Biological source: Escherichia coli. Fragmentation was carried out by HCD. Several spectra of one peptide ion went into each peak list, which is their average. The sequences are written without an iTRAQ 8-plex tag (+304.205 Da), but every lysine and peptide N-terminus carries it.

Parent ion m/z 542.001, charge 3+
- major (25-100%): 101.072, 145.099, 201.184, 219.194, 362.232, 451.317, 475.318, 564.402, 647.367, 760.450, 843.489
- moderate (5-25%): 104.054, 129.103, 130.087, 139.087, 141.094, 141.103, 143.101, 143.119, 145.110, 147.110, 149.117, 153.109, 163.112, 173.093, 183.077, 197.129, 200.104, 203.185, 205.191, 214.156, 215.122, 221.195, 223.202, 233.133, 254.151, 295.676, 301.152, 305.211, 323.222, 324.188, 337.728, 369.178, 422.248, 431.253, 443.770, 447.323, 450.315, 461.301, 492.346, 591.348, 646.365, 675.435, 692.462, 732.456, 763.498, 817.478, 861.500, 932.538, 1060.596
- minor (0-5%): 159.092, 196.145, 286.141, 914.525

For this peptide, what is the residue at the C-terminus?
Residue: lysine (K).

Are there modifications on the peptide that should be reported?
No, none to report.

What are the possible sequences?
GIDGLTAQLK
ID confidence: confident

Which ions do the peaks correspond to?
y1 at 451.317, b4 at 647.367, y2 at 564.402, b1 at 362.232, b5 at 760.450, Imm-Q at 101.072, b2 at 475.318, int. TA-CO at 145.099, b6-H2O at 843.489, a5 at 732.456, y3-NH3 at 675.435, tag ion at 305.211, int. TA at 173.093, int. AQ at 200.104, b6 at 861.500, a2 at 447.323, y3 at 692.462, y4 at 763.498, b7 at 932.538, b8 at 1060.596, int. TAQ at 301.152, int. IDG at 286.141, b7-H2O at 914.525